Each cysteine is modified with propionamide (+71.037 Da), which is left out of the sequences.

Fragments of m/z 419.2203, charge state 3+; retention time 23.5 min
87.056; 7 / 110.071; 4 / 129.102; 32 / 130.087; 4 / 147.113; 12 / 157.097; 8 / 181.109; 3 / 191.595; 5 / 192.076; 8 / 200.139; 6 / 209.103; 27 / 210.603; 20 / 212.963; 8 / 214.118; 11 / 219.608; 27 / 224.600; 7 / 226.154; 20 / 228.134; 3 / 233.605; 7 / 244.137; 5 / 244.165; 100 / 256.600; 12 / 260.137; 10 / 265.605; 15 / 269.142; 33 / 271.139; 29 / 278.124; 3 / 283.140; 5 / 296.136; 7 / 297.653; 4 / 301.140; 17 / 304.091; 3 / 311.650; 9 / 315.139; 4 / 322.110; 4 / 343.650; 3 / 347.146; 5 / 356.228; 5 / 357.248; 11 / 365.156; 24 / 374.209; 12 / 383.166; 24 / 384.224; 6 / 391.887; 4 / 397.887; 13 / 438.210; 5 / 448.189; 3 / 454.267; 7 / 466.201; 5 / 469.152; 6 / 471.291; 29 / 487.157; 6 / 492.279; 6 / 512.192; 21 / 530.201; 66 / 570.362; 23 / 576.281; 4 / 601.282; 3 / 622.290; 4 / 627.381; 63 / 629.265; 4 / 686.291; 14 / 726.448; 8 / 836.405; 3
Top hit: AHSSM[Oxidation]VGVNLPK
Assignment confidence: 99%
Close rivals: -
Calculated mass: 1254.6391 Da; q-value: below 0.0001; Species: Bos taurus
Fragment assignments: 244.165 -> y2, 530.201 -> b5, 627.381 -> y6, 129.102 -> y1-H2O, 271.139 -> internal-GVN, 471.291 -> y4, 209.103 -> b2, 365.156 -> b4-H2O, 383.166 -> b4, 570.362 -> y5, 512.192 -> b5-H2O, 226.154 -> y2-H2O, 265.605 -> b5++, 686.291 -> b7, 397.887 -> precursor-CH4SO+++, 147.113 -> y1, 256.600 -> b5-H2O++, 214.118 -> internal-VN, 357.248 -> y3, 157.097 -> internal-VG, 726.448 -> y7, 296.136 -> b3, 87.056 -> imm(N), 454.267 -> y4-NH3, 384.224 -> internal-GVNL, 200.139 -> internal-NL-CO, 466.201 -> b5-CH4SO, 315.139 -> b6++, 622.290 -> b7-CH4SO, 130.087 -> y1-NH3, 110.071 -> imm(H), 629.265 -> b6, 228.134 -> internal-NL, 343.650 -> b7++, 181.109 -> a2, 278.124 -> b3-H2O

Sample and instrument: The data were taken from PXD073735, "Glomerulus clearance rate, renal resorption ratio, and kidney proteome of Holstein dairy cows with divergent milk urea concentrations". The biological material was derived from Bos taurus. Conditions of this sample: strain: German Holstein; material: kidney cortex and medulla; medium: total mixed ration, 15% crude protein. Proteins were proteolysed with trypsin. Instrument = Q Exactive HF.